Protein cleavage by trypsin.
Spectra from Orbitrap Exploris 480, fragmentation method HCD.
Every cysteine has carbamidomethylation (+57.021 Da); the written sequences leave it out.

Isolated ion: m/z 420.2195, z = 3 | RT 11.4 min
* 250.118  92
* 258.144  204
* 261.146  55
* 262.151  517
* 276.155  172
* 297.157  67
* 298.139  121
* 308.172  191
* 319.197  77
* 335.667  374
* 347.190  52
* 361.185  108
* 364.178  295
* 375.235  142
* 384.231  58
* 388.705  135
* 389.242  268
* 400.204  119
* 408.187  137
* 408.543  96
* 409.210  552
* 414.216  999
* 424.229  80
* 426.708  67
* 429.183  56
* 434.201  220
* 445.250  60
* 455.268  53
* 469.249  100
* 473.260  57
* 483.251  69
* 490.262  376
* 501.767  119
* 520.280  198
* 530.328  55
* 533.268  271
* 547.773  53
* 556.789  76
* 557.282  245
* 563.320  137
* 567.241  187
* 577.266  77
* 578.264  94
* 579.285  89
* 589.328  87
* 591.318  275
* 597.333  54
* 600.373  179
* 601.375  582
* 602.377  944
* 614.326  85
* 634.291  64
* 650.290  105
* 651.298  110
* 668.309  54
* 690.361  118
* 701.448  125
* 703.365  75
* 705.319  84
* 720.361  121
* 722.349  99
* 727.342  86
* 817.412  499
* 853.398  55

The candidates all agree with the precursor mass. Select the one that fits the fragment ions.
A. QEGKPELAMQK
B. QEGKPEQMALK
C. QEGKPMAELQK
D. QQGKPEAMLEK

D

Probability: 99%
Peak identities:
258.144 → y2-H2O+
261.146 → b5-H2O++
276.155 → y2+
298.139 → int PEA
361.185 → b7-H2O++
389.242 → y3+
400.204 → y7-H2O++
409.210 → y7++
414.216 → prec-H2O+++
424.229 → b4-H2O+
426.708 → b8-H2O++
429.183 → int PEAM
473.260 → y8++
483.251 → b9-H2O++
501.767 → y9++
520.280 → y4+
547.773 → b10-H2O++
556.789 → y10-H2O++
557.282 → y10-NH3++
591.318 → y5+
720.361 → y6+
722.349 → b7-NH3+
817.412 → y7+